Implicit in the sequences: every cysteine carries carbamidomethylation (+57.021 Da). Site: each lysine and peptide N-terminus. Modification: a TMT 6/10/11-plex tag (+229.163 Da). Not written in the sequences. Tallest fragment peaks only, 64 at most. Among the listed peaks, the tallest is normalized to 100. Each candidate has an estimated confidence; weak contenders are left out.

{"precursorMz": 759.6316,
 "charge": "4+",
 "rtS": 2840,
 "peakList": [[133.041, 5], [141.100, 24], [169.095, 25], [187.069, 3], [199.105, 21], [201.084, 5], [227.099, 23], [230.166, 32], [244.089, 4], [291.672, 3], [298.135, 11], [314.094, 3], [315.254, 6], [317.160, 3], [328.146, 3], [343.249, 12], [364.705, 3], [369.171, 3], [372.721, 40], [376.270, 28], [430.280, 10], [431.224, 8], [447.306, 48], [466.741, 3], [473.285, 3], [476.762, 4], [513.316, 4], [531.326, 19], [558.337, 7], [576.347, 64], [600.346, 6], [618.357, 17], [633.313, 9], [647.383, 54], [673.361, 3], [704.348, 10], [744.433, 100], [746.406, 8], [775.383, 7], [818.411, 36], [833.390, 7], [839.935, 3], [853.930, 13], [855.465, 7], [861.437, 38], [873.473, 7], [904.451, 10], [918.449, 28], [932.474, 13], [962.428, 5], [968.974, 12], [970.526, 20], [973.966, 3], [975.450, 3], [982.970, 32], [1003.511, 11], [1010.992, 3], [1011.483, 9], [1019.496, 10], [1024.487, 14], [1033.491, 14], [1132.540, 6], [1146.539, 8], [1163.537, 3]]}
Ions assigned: {"376.270": "y1", "447.306": "y2", "576.347": "y3", "647.383": "y4", "744.433": "y5", "372.721": "y5(2+)", "873.473": "y6", "970.526": "y7", "343.249": "b1", "430.280": "b2", "531.326": "b3", "618.357": "b4", "746.406": "b5", "861.437": "b6", "932.474": "b7", "1003.511": "b8", "1163.537": "b9", "818.411": "b11(2+)", "853.930": "b12(2+)", "918.449": "b13(2+)", "982.970": "b14(2+)", "1033.491": "b15(2+)", "1146.539": "b17(2+)", "558.337": "y3-H2O", "855.465": "y6-H2O", "476.762": "y7-H2O(2+)", "513.316": "b3-H2O", "600.346": "b4-H2O", "973.966": "b14-H2O(2+)", "1024.487": "b15-H2O(2+)", "315.254": "a1", "141.100": "int. PA-CO", "169.095": "int. PA", "187.069": "int. DA", "199.105": "int. TP", "201.084": "int. AE", "227.099": "int. PE", "244.089": "int. QD", "298.135": "int. EPA", "328.146": "int. ETP", "369.171": "int. PAEA", "473.285": "int. KD", "633.313": "int. CKD", "673.361": "int. KDAE", "704.348": "int. ACKD", "133.041": "imm C(cam)", "230.166": "intact tag"}
Proposed sequence: LSTSQDAACKDAEETPEPAEAK
Estimated confidence: very high, 99%
Formula: C119[13C]12H214N29[15N]3O47S | Theoretical neutral mass: 3034.5373 Da | Share of listed intensity explained: 90% | Backbone bonds with an ion: 20 of 21 | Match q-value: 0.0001 | Taxon: Mus musculus | Precursor neutral mass: 3034.497 Da

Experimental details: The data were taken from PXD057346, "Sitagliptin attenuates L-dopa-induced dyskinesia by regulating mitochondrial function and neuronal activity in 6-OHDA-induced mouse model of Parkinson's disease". organism=Mus musculus. Conditions of this sample: run type: fraction series; material: striatum; mixed conditions: vehicle + L-dopa and sitagliptin + L-dopa; fraction: fraction 01. Digestion of the proteins employed trypsin. The spectra come from Orbitrap Exploris 240, and fragmentation was by HCD.